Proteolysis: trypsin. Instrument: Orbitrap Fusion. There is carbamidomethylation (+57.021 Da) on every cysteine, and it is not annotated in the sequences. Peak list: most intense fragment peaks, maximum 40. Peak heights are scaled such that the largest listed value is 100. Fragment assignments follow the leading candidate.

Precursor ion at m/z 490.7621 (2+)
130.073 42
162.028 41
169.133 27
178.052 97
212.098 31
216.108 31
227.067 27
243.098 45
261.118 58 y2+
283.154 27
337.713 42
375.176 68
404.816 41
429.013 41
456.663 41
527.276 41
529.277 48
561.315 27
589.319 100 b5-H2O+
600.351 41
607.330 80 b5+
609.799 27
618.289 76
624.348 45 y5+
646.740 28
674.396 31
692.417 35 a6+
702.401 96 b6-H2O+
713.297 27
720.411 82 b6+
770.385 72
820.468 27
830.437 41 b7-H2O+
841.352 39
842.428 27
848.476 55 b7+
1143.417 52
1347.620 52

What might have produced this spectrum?
EQVHLIQN (strong, 95%)

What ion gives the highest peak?
m/z 589.319 corresponds to b5-H2O+, i.e. the first 5 residues (EQVHL), charge 1+ after loss of water.

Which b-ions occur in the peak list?
b5, b6 and b7.

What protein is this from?
IZUMO4 isoform 4 (IZUMO4, A0A6D2W966, Pan troglodytes), residues 112 to 119; it is shared, with other genes numbering 2.